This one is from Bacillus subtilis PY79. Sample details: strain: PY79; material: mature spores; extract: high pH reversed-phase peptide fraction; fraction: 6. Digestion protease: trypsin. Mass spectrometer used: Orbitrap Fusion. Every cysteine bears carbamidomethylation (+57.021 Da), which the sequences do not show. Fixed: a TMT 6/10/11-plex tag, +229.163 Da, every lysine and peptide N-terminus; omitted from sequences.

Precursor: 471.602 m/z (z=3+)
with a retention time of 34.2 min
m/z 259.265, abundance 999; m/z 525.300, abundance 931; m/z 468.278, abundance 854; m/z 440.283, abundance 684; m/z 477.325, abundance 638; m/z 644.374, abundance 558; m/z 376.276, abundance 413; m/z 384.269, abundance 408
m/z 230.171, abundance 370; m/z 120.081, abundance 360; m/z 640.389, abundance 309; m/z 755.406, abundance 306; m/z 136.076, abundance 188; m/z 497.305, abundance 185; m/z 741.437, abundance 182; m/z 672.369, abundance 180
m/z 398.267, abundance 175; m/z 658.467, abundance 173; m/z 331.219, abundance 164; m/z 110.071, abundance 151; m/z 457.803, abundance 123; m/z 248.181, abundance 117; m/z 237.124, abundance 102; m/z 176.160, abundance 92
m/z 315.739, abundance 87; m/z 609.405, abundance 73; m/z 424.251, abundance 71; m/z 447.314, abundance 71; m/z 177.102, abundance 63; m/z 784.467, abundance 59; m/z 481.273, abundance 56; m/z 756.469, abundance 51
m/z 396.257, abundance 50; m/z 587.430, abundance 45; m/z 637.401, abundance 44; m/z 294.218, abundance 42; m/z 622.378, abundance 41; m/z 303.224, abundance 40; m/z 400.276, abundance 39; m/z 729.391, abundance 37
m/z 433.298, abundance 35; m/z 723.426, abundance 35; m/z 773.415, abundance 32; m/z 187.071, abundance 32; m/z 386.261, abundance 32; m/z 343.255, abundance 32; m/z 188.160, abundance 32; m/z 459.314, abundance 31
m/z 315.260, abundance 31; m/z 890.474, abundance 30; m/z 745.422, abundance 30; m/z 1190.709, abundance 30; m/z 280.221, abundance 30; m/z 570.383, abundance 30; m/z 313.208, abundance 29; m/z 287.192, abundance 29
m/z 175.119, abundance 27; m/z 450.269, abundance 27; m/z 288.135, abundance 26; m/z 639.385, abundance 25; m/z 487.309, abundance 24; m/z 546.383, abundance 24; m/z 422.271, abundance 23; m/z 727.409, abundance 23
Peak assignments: 376.28 = y1, 477.33 = y2, 640.39 = y3, 741.44 = y4, 331.22 = b1, 468.28 = b2, 525.30 = b3, 672.37 = b4, 773.42 = b5, 459.31 = y2-H2O, 622.38 = y3-H2O, 723.43 = y4-H2O, 450.27 = b2-H2O, 755.41 = b5-H2O, 303.22 = a1, 440.28 = a2, 497.31 = a3, 644.37 = a4, 745.42 = a5, 110.07 = immonium H, 120.08 = immonium F, 136.08 = immonium Y, 230.17 = tag ion
Putative IDs:
  THGFTYTK: confident
Bond coverage: 7 of 7
Source protein: ABC transporter permease protein YxdM (yxdM, P42424)
Protein positions: 337-344
Order not fixed by the main ion series: none